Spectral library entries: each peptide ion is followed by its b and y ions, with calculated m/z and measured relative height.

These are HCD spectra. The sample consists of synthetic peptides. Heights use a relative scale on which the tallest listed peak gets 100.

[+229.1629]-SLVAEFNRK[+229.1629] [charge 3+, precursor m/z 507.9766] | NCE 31
266.692 [2%] [y2++]
317.202 [10%] [b1]
323.714 [4%] [y3++]
376.276 [32%] [y1]
397.248 [100%] [y4++]
430.286 [17%] [b2]
461.769 [2%] [y5++]
497.288 [7%] [y6++]
529.355 [36%] [b3]
546.822 [13%] [y7++]
573.827 [15%] [b8++]
600.392 [34%] [b4]
603.364 [19%] [y8++]
729.434 [78%] [b5]
876.503 [8%] [b6]
990.546 [3%] [b7]
993.568 [4%] [y6]

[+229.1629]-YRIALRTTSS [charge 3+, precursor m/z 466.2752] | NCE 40
106.050 [80%] [y1]
193.082 [48%] [y2]
275.171 [100%] [b2++]
331.713 [9%] [b3++]
367.232 [54%] [b4++]
393.234 [46%] [b1]
423.774 [39%] [b5++]
501.824 [4%] [b6++]
502.796 [9%] [y9++]
551.278 [15%] [y5]
646.388 [15%] [b9++]
664.362 [30%] [y6]
733.456 [4%] [b4]
735.400 [48%] [y7]
846.540 [7%] [b5]
848.484 [28%] [y8]
1004.585 [4%] [y9]

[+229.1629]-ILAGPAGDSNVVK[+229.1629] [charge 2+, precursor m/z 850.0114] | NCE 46
343.254 [100%] [b1]
376.276 [44%] [y1]
456.338 [64%] [b2]
475.344 [26%] [y2]
527.375 [33%] [b3]
574.413 [8%] [y3]
584.397 [29%] [b4]
681.450 [1%] [b5]
688.456 [4%] [y4]
752.487 [4%] [b6]
775.488 [10%] [y5]
809.508 [2%] [b7]
890.514 [1%] [y6]
924.535 [8%] [b8]
947.536 [3%] [y7]
1011.567 [2%] [b9]
1018.573 [2%] [y8]
1115.626 [2%] [y9]
1125.610 [5%] [b10]
1172.647 [2%] [y10]
1243.684 [1%] [y11]

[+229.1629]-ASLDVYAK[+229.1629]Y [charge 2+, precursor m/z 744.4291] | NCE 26
301.207 [25%] [b1]
388.239 [7%] [b2]
501.323 [13%] [b3]
539.339 [20%] [y2]
610.376 [25%] [y3]
616.350 [95%] [b4]
653.892 [100%] [b8++]
715.419 [28%] [b5]
773.440 [41%] [y4]
872.508 [83%] [y5]
878.482 [26%] [b6]
949.519 [18%] [b7]
987.535 [37%] [y6]
1100.619 [13%] [y7]
1187.651 [41%] [y8]

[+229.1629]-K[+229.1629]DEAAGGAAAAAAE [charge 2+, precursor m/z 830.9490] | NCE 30
148.060 [3%] [y1]
219.098 [5%] [y2]
290.135 [2%] [y3]
361.172 [1%] [y4]
432.209 [1%] [y5]
544.311 [2%] [b7++]
579.830 [14%] [b8++]
615.348 [35%] [b9++]
650.867 [72%] [b10++]
686.385 [100%] [b11++]
702.455 [3%] [b2]
721.904 [86%] [b12++]
757.422 [33%] [b13++]
902.535 [1%] [b4]
973.572 [2%] [b5]
1158.652 [2%] [b8]
1229.689 [2%] [b9]
1300.726 [2%] [b10]
1371.763 [1%] [b11]

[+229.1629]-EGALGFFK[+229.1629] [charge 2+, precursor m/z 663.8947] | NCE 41
359.213 [55%] [b1]
376.276 [86%] [y1]
416.234 [49%] [b2]
487.271 [100%] [b3]
523.344 [54%] [y2]
600.355 [49%] [b4]
657.377 [72%] [b5]
670.413 [28%] [y3]
727.434 [61%] [y4]
804.445 [39%] [b6]
840.518 [21%] [y5]
911.555 [4%] [y6]
951.514 [16%] [b7]
968.577 [25%] [y7]

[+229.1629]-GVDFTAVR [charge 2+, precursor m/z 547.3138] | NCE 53
175.119 [49%] [y1]
274.187 [5%] [y2]
287.192 [19%] [b1]
345.224 [5%] [y3]
386.260 [15%] [b2]
446.272 [2%] [y4]
501.287 [100%] [b3]
593.341 [14%] [y5]
648.355 [22%] [b4]
708.367 [2%] [y6]
749.403 [7%] [b5]
820.440 [1%] [b6]

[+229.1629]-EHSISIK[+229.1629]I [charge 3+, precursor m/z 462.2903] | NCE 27
132.102 [3%] [y1]
248.639 [16%] [b2++]
292.156 [60%] [b3++]
348.698 [30%] [b4++]
359.213 [4%] [b1]
392.214 [50%] [b5++]
448.756 [4%] [b6++]
489.360 [80%] [y2]
496.272 [26%] [b2]
583.304 [39%] [b3]
602.444 [27%] [y3]
627.385 [5%] [b7++]
689.476 [100%] [y4]
696.388 [7%] [b4]
783.420 [10%] [b5]
802.560 [9%] [y5]

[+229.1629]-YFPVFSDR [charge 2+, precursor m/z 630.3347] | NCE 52
175.119 [100%] [y1]
290.146 [9%] [y2]
377.178 [6%] [y3]
393.234 [90%] [b1]
524.246 [5%] [y4]
540.302 [66%] [b2]
623.315 [3%] [y5]
637.355 [5%] [b3]
720.367 [4%] [y6]
736.423 [3%] [b4]
867.436 [1%] [y7]

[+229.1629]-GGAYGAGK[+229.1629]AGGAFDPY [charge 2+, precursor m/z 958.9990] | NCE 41
182.081 [7%] [y1]
279.134 [100%] [y2]
287.192 [43%] [b1]
344.213 [64%] [b2]
394.161 [7%] [y3]
415.250 [97%] [b3]
560.829 [39%] [b8++]
578.314 [56%] [b4]
596.348 [16%] [b9++]
624.859 [21%] [b10++]
635.335 [60%] [b5]
653.369 [51%] [b11++]
688.888 [21%] [b12++]
706.372 [39%] [b6]
762.422 [10%] [b13++]
763.394 [27%] [b7]
819.936 [45%] [b14++]
1120.651 [9%] [b8]
1248.710 [2%] [b10]
1305.732 [3%] [b11]
1339.684 [4%] [y12]

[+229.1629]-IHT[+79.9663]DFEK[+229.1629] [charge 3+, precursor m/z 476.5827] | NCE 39
240.660 [25%] [b2++]
326.697 [3%] [y3++]
331.167 [3%] [b3++]
343.254 [74%] [b1]
376.276 [100%] [y1]
388.681 [18%] [b4++]
480.313 [39%] [b2]
505.318 [81%] [y2]
652.387 [40%] [y3]
767.414 [13%] [y4]